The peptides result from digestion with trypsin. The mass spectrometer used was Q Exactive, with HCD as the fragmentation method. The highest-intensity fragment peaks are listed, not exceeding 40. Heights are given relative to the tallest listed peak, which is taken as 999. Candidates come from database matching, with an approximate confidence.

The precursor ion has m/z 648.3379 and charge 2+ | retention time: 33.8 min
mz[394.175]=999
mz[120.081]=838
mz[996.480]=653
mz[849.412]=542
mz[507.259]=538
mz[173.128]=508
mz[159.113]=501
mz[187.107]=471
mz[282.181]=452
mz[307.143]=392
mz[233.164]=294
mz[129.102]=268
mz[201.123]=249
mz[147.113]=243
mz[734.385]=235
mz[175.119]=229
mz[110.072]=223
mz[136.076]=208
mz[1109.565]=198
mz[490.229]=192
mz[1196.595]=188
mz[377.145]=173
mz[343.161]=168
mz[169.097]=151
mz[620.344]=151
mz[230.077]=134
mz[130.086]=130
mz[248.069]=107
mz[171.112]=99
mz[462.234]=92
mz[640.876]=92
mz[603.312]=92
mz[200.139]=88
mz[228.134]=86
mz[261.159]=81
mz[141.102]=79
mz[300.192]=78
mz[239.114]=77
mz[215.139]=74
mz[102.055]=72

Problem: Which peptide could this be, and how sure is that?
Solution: VSLFDNIISC[+57.0215]K
How sure: 99%

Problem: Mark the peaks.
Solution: 120.081 immonium F, 129.102 y(1)-H2O, 130.086 y(1)-NH3, 147.113 y(1), 159.113 a(2), 169.097 b(2)-H2O, 173.128 SL-CO internal, 187.107 b(2), 200.139 NI-CO internal, 201.123 SL internal, 228.134 NI internal, 230.077 DN internal, 233.164 LF-CO internal, 248.069 SC[+57.0215] internal, 261.159 LF internal, 282.181 b(3)-H2O, 300.192 b(3), 307.143 y(2), 343.161 DNI internal, 377.145 y(3)-NH3, 394.175 y(3), 490.229 y(4)-NH3, 507.259 y(4), 603.312 y(5)-NH3, 620.344 y(5), 734.385 y(6), 849.412 y(7), 996.480 y(8), 1109.565 y(9), 1196.595 y(10)